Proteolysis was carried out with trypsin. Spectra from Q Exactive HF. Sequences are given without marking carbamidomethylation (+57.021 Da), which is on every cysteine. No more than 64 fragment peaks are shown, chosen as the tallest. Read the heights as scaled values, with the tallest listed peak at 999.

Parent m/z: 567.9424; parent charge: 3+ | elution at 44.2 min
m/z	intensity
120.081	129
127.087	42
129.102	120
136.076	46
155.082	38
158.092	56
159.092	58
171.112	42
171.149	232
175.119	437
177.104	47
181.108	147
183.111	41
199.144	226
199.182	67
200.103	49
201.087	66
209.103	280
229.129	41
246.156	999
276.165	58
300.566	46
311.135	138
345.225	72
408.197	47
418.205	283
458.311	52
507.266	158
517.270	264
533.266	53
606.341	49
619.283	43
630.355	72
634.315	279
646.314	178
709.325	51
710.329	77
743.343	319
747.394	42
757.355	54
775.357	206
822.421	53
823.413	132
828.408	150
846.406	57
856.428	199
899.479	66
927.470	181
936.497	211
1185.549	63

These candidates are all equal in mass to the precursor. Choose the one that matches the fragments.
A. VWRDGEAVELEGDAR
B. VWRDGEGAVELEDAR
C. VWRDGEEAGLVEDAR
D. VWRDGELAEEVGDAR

D, namely VWRDGELAEEVGDAR. Looking at matched b and y ions, we get 4 for A, 3 for B, 3 for C and 11 for D.

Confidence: 99%
Fragment assignments: 246.156 = y2, 175.119 = y1, 743.343 = b6, 418.205 = y4, 517.270 = y5, 775.357 = y7, 856.428 = b7, 927.470 = b8, 646.314 = y6, 201.087 = int. AE, 1185.549 = b10, 159.092 = immonium W, 846.406 = y8, 158.092 = y1-17, 757.355 = y7-18, 229.129 = y2-17